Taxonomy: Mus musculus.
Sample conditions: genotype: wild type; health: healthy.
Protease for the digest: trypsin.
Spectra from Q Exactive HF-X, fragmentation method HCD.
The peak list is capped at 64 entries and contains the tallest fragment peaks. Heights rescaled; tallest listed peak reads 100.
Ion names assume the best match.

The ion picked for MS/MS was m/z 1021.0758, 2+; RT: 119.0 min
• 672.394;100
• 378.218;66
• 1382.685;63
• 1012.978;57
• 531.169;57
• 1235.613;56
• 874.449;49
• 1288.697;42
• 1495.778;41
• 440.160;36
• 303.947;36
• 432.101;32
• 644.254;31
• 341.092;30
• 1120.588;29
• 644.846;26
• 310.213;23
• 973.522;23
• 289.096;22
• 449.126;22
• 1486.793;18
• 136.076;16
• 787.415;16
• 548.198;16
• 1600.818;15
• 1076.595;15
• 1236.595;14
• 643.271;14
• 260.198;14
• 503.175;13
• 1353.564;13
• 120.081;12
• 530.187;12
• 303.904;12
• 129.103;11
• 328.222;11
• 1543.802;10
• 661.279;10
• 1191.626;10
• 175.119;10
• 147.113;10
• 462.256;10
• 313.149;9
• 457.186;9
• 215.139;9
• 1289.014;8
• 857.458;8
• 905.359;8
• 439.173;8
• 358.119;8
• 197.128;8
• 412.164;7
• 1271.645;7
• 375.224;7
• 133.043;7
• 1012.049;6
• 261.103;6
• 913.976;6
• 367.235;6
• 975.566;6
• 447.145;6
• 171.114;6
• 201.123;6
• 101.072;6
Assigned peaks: {"175.12": "y1 +R", "975.57": "y9", "1076.60": "y10 +T", "1191.63": "y11 +N[Deamidated]", "1288.70": "y12 +P", "644.85": "y12++", "1486.79": "y14 +PT", "1543.80": "y15 +G", "1600.82": "y16 +G", "857.46": "y17++ +L", "215.14": "b2 +LT", "328.22": "b3 +L", "1271.65": "y12-NH3", "197.13": "b2-H2O", "310.21": "b3-H2O", "1012.05": "parent-H2O++", "120.08": "Imm-F"}
Best hit: LTLLGGPTPN[Deamidated]TGAALEFVLR, probability 0.98
PTMs: deamidation on N10
Elemental formula: C93H153N23O28
Theoretical neutral mass: 2040.1255 Da
Precursor mass error: +5.6 ppm
Explained intensity: 19%
Backbone bonds with an ion: 10 of 19
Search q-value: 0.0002
Protein: Collagen alpha-3(VI) chain (Col6a3, E9PWQ3)
Location: 1095-1114
Species: Mus musculus